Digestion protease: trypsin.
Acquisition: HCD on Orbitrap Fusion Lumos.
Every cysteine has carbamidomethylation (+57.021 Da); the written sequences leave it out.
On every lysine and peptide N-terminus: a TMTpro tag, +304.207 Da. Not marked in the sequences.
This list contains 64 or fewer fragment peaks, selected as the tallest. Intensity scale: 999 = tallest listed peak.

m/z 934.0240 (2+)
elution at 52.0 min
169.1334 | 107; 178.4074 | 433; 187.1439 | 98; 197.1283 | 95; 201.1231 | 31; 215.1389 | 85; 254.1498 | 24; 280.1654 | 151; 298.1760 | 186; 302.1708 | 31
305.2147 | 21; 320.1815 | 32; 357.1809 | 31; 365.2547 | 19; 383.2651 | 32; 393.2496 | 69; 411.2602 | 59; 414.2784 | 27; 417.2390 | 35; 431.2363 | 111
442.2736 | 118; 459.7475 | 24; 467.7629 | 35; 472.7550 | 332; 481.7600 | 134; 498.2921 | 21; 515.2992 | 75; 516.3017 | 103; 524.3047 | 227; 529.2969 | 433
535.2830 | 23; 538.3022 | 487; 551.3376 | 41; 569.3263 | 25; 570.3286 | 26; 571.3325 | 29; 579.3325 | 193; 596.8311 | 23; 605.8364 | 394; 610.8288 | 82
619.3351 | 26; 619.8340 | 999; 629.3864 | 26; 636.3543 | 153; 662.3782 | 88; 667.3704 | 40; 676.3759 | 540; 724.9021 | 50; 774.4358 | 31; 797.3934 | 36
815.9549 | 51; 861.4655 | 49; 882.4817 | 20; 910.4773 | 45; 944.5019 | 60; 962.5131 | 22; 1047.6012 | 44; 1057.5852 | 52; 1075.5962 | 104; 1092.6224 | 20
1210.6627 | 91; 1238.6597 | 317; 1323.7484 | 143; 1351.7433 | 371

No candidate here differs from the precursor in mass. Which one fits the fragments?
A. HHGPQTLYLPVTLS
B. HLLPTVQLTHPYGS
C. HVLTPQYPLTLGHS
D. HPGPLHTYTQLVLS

The peptide is HHGPQTLYLPVTLS (A). b and y ions matched in the spectrum: 16 for A, 1 for B, 1 for C and 2 for D.

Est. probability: 99%
Matched peaks: internal-PV-CO at 169.13, internal-TL-CO at 187.14, internal-PV at 197.13, y2-H2O at 201.12, internal-TL at 215.14, internal-PVT-H2O at 280.17, internal-PVT at 298.18, y3-H2O at 302.17, intact tag at 305.21, y3 at 320.18, internal-LPVT at 411.26, a1 at 414.28, b1 at 442.27, y5-H2O at 498.29, y5 at 516.30, b7-H2O^2 at 529.30, b7^2 at 538.30, a2 at 551.34, b2 at 579.33, b8-H2O^2 at 610.83, b8^2 at 619.83, y6 at 629.39, b3 at 636.35, b9-H2O^2 at 667.37, b9^2 at 676.38, b10^2 at 724.90, b11^2 at 774.44, b12-H2O^2 at 815.95, b5 at 861.47, b6-H2O at 944.50, b6 at 962.51, a7 at 1047.60, b7-H2O at 1057.59, b7 at 1075.60, a8 at 1210.66, b8 at 1238.66, a9 at 1323.75, b9 at 1351.74